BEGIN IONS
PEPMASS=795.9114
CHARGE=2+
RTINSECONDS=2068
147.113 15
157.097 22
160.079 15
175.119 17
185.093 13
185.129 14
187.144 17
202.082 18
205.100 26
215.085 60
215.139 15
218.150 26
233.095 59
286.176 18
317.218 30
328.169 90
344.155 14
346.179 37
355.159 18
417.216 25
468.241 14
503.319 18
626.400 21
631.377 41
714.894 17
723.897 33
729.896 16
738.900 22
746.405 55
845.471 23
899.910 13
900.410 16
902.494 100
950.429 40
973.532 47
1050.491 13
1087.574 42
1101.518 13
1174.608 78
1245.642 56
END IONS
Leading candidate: MTIASNAGVDGASVVAK
Probability: 99%
Alternatives: none
Modifications: none; Calculated mass: 1589.8083 Da; Precursor mass error: -0.0 ppm; Explained intensity: 77%; Protein: Heat shock protein 60 (PSYICH_LOCUS5793, A0A9P0CME0); Residues: 477-493; Taxon: Psylliodes chrysocephalus; Specificity: one end was not made by the enzyme; Order taken from the database: M1-T2, G11-A12, S13-V14
Fragment annotation: y1 at 147.11 | y2 at 218.15 | y3 at 317.22 | y5 at 503.32 | y7 at 631.38 | y8 at 746.41 | y9 at 845.47 | y10 at 902.49 | y11 at 973.53 | y12 at 1087.57 | y13 at 1174.61 | y14 at 1245.64 | b2 at 233.10 | b3 at 346.18 | b4 at 417.22 | b2-H2O at 215.09 | b3-H2O at 328.17 | a2 at 205.10 | GV internal at 157.10 | IA internal at 185.13 | TI-CO internal at 187.14 | SN internal at 202.08 | TI internal at 215.14 | TIA internal at 286.18 | ASNA internal at 344.16

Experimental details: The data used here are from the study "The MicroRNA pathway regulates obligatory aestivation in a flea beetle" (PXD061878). The sample was prepared from Psylliodes chrysocephalus. The protein sample was treated with trypsin for digestion. Instrument: Q Exactive; fragmentation: HCD.